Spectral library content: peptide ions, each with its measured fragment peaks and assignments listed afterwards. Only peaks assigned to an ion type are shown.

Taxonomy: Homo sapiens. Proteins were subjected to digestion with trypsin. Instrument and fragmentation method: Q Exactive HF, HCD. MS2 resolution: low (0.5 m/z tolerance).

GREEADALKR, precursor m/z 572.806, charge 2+
pic 157.14 intensité 85 y1-H2O; pic 175.15 intensité 1000 y1; pic 197.15 intensité 293 b2-NH3; pic 214.24 intensité 117 b2;
pic 272.29 intensité 132 b5^2; pic 286.19 intensité 129 y2-NH3; pic 303.17 intensité 57 y2; pic 315.26 intensité 78 a3;
pic 326.17 intensité 107 b3-NH3; pic 343.16 intensité 84 b3; pic 416.30 intensité 82 y3; pic 444.24 intensité 125 a4;
pic 455.12 intensité 70 b4-NH3; pic 466.30 intensité 61 y8^2; pic 470.30 intensité 114 y4-NH3; pic 472.24 intensité 174 b4;
pic 487.30 intensité 786 y4; pic 488.26 intensité 169 y4 isotope; pic 526.18 intensité 75 b5-NH3; pic 602.40 intensité 130 y5;
pic 658.30 intensité 809 b6; pic 659.31 intensité 196 b6 isotope; pic 673.44 intensité 268 y6; pic 674.36 intensité 69 y6 isotope;
pic 729.32 intensité 195 b7; pic 730.33 intensité 59 b7 isotope; pic 784.42 intensité 59 y7-H2O; pic 802.46 intensité 162 y7;
pic 803.43 intensité 75 y7 isotope; pic 814.45 intensité 202 a8; pic 842.42 intensité 297 b8; pic 843.47 intensité 83 b8 isotope;
pic 913.48 intensité 95 y8-H2O; pic 931.51 intensité 336 y8; pic 932.52 intensité 120 y8 isotope; pic 970.51 intensité 534 b9;
pic 971.51 intensité 188 b9 isotope
ID confidence: 99%